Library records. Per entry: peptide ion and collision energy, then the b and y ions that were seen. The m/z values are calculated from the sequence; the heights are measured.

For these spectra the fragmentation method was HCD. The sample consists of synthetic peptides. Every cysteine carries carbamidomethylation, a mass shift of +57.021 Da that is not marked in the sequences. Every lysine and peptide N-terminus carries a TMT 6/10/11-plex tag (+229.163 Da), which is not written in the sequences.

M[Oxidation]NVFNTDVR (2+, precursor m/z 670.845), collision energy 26
peak 175.119 / 8.0 y1, peak 274.187 / 100.0 y2, peak 377.206 / 2.0 b1, peak 590.317 / 3.0 b3
peak 737.385 / 2.0 b4, peak 751.373 / 2.0 y6, peak 851.428 / 1.0 b5, peak 964.485 / 3.0 y8
peak 1067.503 / 41.0 b7

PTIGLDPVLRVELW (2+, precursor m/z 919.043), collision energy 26
peak 318.181 / 2.0 y2, peak 428.271 / 4.0 b2, peak 541.355 / 10.0 b3, peak 598.376 / 2.0 b4
peak 646.400 / 5.0 b10^2+, peak 695.935 / 2.0 b11^2+, peak 702.393 / 2.0 y5, peak 711.460 / 3.0 b5
peak 760.456 / 13.0 b12^2+, peak 815.477 / 1.0 y6, peak 816.998 / 26.0 b13^2+, peak 826.487 / 100.0 b6
peak 1011.599 / 72.0 y8, peak 1022.608 / 2.0 b8, peak 1126.625 / 2.0 y9, peak 1135.692 / 1.0 b9
peak 1296.731 / 4.0 y11

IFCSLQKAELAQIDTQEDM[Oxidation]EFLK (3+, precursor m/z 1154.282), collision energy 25
peak 343.254 / 21.0 b1, peak 376.276 / 54.0 y1, peak 489.360 / 21.0 y2, peak 636.428 / 17.0 y3
peak 668.397 / 11.0 b7^2+, peak 693.345 / 10.0 y9^2+, peak 703.915 / 11.0 b8^2+, peak 768.436 / 20.0 b9^2+
peak 824.978 / 49.0 b10^2+, peak 860.497 / 65.0 b11^2+, peak 912.506 / 31.0 y5, peak 924.526 / 59.0 b12^2+
peak 981.068 / 100.0 b13^2+, peak 1027.533 / 21.0 y6, peak 1038.582 / 85.0 b14^2+, peak 1089.106 / 23.0 b15^2+
peak 1156.576 / 22.0 y7, peak 1217.656 / 34.0 b17^2+, peak 1275.170 / 49.0 b18^2+, peak 1284.634 / 11.0 y8
peak 1385.682 / 30.0 y9, peak 1500.709 / 28.0 y10

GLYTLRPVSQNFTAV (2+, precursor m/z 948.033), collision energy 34
peak 118.086 / 1.0 y1, peak 189.123 / 7.0 y2, peak 287.192 / 14.0 b1, peak 290.171 / 4.0 y3
peak 400.276 / 22.0 b2, peak 563.339 / 14.0 b3, peak 565.350 / 3.0 b8^2+, peak 608.866 / 3.0 b9^2+
peak 664.387 / 12.0 b4, peak 672.896 / 7.0 b10^2+, peak 729.917 / 51.0 b11^2+, peak 777.471 / 10.0 b5
peak 803.451 / 57.0 b12^2+, peak 853.975 / 100.0 b13^2+, peak 889.494 / 67.0 b14^2+, peak 933.572 / 16.0 b6
peak 962.494 / 6.0 y9, peak 1118.595 / 5.0 y10, peak 1129.693 / 4.0 b8, peak 1216.725 / 3.0 b9
peak 1231.679 / 4.0 y11, peak 1332.727 / 7.0 y12, peak 1344.784 / 4.0 b10, peak 1458.827 / 5.0 b11
peak 1495.790 / 7.0 y13, peak 1605.895 / 2.0 b12, peak 1608.874 / 3.0 y14

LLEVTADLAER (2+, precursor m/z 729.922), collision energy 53
peak 175.119 / 100.0 y1, peak 304.162 / 9.0 y2, peak 343.254 / 82.0 b1, peak 375.199 / 10.0 y3
peak 456.338 / 47.0 b2, peak 488.283 / 50.0 y4, peak 585.381 / 80.0 b3, peak 603.310 / 3.0 y5
peak 674.347 / 3.0 y6, peak 684.449 / 17.0 b4, peak 775.394 / 1.0 y7, peak 785.497 / 6.0 b5
peak 856.534 / 2.0 b6, peak 971.561 / 8.0 b7